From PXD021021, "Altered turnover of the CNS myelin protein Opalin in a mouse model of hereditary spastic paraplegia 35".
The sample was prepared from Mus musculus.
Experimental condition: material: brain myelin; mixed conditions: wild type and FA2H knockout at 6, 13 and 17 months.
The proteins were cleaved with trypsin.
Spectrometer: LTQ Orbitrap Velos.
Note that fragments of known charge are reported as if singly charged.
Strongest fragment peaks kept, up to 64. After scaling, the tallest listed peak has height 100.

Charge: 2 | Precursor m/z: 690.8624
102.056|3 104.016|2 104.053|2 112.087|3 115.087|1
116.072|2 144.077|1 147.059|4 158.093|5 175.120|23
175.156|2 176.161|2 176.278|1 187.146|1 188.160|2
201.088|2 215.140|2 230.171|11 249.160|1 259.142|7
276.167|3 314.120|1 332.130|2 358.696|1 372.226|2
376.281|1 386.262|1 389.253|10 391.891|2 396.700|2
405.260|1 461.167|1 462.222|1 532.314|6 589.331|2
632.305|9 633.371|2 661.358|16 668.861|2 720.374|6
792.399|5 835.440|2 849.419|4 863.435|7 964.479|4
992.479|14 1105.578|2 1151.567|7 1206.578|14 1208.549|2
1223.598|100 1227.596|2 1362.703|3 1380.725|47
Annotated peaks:
y1 +R	175.120
y2 +T	276.167
y3 +L	389.253
y5 +AE	589.331
y6 +M	720.374
y7 +E	849.419
b2 +C(pam)K(tmt)	532.314
b3 +E	661.358
b4 +M	792.399
b4++	396.700
b5 +A	863.435
b6 +E	992.479
y1-NH3	158.093
y2-NH3	259.142
y3-NH3	372.226
a1	147.059
a5	835.440
a6	964.479
prec	1380.725
internal EMA-H2O	314.120
internal EMA	332.130
imm E	102.056
imm M	104.053
imm R-NH3	112.087
cleaved tag	230.171
Likeliest peptide: C(pam)K(tmt)EMAELTR (confident, 99%)
Chemical formula: C54[13C]4H102N15[15N]O18S2 | Calculated mass: 1379.7104 Da | Precursor mass error: -0.1 ppm | Matched intensity: 53% | Bond coverage: 7 of 8 | Protein: Spectrin beta chain, non-erythrocytic 1 (Sptbn1, Q62261) | Protein positions: 831-839 | Organism: Mus musculus | Precursor neutral mass: 1379.710 Da | Order taken from the database: C1-K2